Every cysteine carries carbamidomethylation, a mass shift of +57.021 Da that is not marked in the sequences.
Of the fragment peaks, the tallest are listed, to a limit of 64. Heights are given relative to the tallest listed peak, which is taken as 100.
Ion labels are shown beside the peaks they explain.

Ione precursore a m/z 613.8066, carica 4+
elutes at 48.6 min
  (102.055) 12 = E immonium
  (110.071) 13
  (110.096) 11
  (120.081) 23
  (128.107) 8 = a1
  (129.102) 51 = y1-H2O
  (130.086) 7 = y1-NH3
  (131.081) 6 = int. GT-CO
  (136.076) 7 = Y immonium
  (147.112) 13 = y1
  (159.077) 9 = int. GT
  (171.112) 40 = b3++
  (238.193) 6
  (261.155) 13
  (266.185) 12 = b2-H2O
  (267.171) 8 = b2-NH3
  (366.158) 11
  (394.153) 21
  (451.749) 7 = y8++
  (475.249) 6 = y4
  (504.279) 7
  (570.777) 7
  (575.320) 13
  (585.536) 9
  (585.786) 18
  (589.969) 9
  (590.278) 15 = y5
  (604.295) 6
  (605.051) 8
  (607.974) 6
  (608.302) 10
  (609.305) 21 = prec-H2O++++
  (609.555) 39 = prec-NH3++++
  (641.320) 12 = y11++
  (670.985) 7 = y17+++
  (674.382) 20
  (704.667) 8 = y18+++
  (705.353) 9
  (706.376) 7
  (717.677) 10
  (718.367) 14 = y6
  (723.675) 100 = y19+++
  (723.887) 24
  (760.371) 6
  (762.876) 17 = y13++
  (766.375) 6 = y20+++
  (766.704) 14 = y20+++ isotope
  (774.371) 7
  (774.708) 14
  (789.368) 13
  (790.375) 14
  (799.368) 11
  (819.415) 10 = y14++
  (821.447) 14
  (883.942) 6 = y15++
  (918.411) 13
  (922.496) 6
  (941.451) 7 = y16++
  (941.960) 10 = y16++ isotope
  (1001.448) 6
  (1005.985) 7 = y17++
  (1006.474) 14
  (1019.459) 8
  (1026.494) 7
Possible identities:
#1 (+42.01)-LKGTEDELDKYSEALKDAQEK, confident
Elemental formula: C105H170N26O41 | Precursor mass error: -1.8 ppm | Matched intensity: 55%

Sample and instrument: Biological source: Homo sapiens. The sample was digested using trypsin. Note that fragmentation was by HCD.